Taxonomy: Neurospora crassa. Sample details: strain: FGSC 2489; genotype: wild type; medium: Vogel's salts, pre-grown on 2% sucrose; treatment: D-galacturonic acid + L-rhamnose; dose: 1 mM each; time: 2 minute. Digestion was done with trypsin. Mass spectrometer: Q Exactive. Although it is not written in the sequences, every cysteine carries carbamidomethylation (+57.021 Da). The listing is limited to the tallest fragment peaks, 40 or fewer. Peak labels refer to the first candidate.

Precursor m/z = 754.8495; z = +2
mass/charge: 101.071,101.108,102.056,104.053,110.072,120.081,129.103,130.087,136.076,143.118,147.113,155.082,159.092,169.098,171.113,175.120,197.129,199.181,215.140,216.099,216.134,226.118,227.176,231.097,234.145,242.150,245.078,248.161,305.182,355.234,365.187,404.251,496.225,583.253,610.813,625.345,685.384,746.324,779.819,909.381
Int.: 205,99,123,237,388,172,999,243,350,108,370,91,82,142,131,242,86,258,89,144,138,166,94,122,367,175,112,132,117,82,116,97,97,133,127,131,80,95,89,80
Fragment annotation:
m/z 101.071: Q immonium
m/z 102.056: E immonium
m/z 104.053: M immonium
m/z 120.081: F immonium
m/z 136.076: Y immonium
m/z 175.120: y1
m/z 610.813: y9++
m/z 625.345: y5
m/z 746.324: precursor-NH3++
Peptide: (ac)-MDEFYRPQPQR - 90%
Mods: acetylation on the N-terminus; Chemical formula: C66H97N19O20S; Error: -2.2 ppm; Matched intensity: 24%; Bond coverage: 3 of 10; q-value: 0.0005; Measured neutral mass: 1507.684 Da